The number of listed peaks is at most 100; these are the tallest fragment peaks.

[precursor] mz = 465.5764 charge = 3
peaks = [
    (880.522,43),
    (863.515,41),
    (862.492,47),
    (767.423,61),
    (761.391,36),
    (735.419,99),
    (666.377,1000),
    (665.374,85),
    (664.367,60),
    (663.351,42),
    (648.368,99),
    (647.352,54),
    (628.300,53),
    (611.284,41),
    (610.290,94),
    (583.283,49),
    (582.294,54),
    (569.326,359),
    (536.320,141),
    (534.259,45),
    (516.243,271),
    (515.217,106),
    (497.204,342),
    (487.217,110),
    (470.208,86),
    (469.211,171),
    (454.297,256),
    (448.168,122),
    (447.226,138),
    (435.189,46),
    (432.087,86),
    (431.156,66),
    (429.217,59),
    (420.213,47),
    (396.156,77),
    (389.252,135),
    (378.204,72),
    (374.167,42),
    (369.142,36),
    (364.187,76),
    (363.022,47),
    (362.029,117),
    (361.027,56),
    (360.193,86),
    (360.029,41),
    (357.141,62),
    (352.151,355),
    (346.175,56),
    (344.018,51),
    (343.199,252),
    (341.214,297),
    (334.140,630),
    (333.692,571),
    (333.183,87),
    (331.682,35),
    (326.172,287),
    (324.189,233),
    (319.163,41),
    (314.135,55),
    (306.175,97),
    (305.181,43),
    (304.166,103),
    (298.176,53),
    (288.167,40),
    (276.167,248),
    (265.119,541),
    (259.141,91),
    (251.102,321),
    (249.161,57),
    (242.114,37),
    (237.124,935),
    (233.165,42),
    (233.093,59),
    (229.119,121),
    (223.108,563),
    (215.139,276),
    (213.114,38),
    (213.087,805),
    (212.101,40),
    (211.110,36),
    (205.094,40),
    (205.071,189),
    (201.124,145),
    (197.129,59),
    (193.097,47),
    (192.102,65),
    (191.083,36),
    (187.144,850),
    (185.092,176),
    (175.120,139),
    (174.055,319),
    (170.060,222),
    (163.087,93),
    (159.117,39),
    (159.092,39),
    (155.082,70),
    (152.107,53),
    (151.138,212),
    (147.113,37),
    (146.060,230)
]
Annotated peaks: 341.214 (y2 +WK(+8)) | 454.297 (y3 +L) | 569.326 (y4 +D) | 666.377 (y5 +P) | 333.692 (y5 2+) | 767.423 (y6 +T) | 880.522 (y7 +L) | 265.119 (b2 +TY) | 352.151 (b3 +S) | 515.217 (b4 +Y) | 628.300 (b5 +L) | 648.368 (y5-H2O) | 862.492 (y7-H2O) | 334.140 (b3-H2O) | 497.204 (b4-H2O) | 610.290 (b5-H2O) | 237.124 (a2) | 314.135 (internal TPD) | 326.172 (internal PDL) | 360.193 (internal YLT-H2O) | 364.187 (internal SYL) | 378.204 (internal YLT) | 159.092 (W immonium)
Sequences that fit:
1) TYSYLTPDLWK(+8)	secure
Mods: a heavy SILAC label on K11
Elemental formula: C61[13C]6H95N11[15N]2O19
Explained intensity: 41%
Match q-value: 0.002
Protein's organism: Homo sapiens
Precursor neutral mass: 1393.707 Da
Order taken from the database: T1-Y2, W10-K11

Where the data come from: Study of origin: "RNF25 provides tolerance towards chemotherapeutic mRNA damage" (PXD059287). Sampled organism(s): Homo sapiens. Experimental condition: strain: HAP1; material: cells; dose: 5 µM; time: 4 hours; extract: diGly (ubiquitin remnant) peptide enrichment. The protease here was trypsin. Instrument and fragmentation method: Q Exactive Plus, HCD.